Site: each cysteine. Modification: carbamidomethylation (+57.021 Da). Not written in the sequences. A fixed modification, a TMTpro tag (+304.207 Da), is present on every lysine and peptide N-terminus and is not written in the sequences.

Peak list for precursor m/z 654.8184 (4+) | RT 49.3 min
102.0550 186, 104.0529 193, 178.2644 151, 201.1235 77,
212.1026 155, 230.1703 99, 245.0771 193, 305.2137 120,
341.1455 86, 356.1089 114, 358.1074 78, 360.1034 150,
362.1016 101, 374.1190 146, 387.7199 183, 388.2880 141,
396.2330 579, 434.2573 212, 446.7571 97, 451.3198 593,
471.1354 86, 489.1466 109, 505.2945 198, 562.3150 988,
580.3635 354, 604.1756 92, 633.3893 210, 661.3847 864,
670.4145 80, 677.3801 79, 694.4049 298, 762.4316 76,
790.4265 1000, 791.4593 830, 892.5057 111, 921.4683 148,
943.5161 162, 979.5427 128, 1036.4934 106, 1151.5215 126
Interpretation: EAGVEMDDEEDLSTPNEK
Match probability: 0.99
PTMs: only the fixed ones
Molecular formula: C96[13C]14H176N22[15N]4O44S
Monoisotopic mass: 2615.2406 Da
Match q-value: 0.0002
From protein: Aspartate--tRNA ligase, cytoplasmic (Dars1, Q922B2)
Location: 357-374
Protein's organism: Mus musculus
Residues the ladder does not order: E9-L12
Ion assignments:
* 451.3198 = y1
* 580.3635 = y2
* 694.4049 = y3
* 791.4593 = y4
* 396.2330 = y4^2+
* 892.5057 = y5
* 446.7571 = y5^2+
* 979.5427 = y6
* 434.2573 = b1
* 505.2945 = b2
* 562.3150 = b3
* 661.3847 = b4
* 790.4265 = b5
* 921.4683 = b6
* 1036.4934 = b7
* 1151.5215 = b8
* 677.3801 = y3-NH3
* 387.7199 = y4-NH3^2+
* 633.3893 = a4
* 762.4316 = a5
* 201.1235 = int LS
* 212.1026 = int PN
* 245.0771 = int DE
* 341.1455 = int PNE
* 356.1089 = int DEE-H2O
* 360.1034 = int DDE
* 362.1016 = int MDD
* 374.1190 = int DEE
* 489.1466 = int DDEE
* 102.0550 = immonium E
* 104.0529 = immonium M
* 305.2137 = whole tag

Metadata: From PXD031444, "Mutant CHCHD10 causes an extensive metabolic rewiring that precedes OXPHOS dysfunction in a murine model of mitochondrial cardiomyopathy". The analysed material came from Mus musculus. Digested with trypsin. These are HCD spectra acquired on Orbitrap Fusion Lumos.